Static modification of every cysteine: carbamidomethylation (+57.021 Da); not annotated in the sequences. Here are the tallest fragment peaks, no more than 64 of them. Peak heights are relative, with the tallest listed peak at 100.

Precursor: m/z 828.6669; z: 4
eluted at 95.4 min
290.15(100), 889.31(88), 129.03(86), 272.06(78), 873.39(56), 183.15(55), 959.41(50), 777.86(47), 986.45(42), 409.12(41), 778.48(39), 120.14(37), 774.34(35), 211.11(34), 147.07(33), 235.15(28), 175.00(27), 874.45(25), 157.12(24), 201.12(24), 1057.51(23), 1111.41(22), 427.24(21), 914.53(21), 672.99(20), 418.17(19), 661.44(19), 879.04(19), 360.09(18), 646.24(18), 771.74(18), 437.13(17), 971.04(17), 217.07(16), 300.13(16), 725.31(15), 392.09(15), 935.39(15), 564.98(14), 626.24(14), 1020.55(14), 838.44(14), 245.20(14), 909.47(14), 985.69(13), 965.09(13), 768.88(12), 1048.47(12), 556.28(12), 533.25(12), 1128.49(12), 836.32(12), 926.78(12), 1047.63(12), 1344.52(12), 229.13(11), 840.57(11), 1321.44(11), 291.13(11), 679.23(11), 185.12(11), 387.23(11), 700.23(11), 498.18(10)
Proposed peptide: SSDFPLPFDHEVLASDPLTDAAIVQLDRDK 0.99
Chemical formula: C147H227N37O50
Intensity explained: 63%
Bond coverage: 20 of 29
Protein: Uncharacterized protein (SPN3US_0070, G5DEG3)
Position in protein: 10-39
Organism: Salmonella phage
Observed mass: 3310.638 Da
Stretches of unproven order: P7-E11, S15-D16, P17-L18, T19-D20, R28-D29
Peak identities:
| m/z | ion |
|---|---|
| 120.14 | F immonium |
| 129.03 | y1-H2O |
| 147.07 | y1 |
| 175.00 | b2 |
| 272.06 | b3-H2O |
| 290.15 | b3 |
| 409.12 | a4 |
| 418.17 | y3 |
| 437.13 | b4 |
| 533.25 | y4 |
| 564.98 | y10(2+) |
| 646.24 | y5 |
| 672.99 | y12(2+) |
| 774.34 | y6 |
| 777.86 | y14(2+) |
| 778.48 | b14(2+) |
| 873.39 | y7 |
| 874.45 | y7 M+1 |
| 879.04 | y16(2+) |
| 889.31 | y24(3+) |
| 914.53 | y17(2+) |
| 926.78 | y25(3+) |
| 959.41 | y26(3+) |
| 971.04 | y18(2+) |
| 986.45 | y8 |
| 1020.55 | y19(2+) |
| 1057.51 | y9 |
| 1128.49 | y10 or b21(2+) |
| 1344.52 | y12 |

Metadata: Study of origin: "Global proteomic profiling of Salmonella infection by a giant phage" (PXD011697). The sample was taken from Salmonella phage SPN3US. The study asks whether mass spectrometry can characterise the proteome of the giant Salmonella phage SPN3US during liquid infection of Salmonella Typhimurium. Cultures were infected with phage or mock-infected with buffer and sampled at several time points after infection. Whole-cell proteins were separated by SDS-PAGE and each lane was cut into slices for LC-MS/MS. Digestion enzyme: trypsin. Run on Orbitrap Fusion Lumos. Fragment tolerance: 0.5 m/z.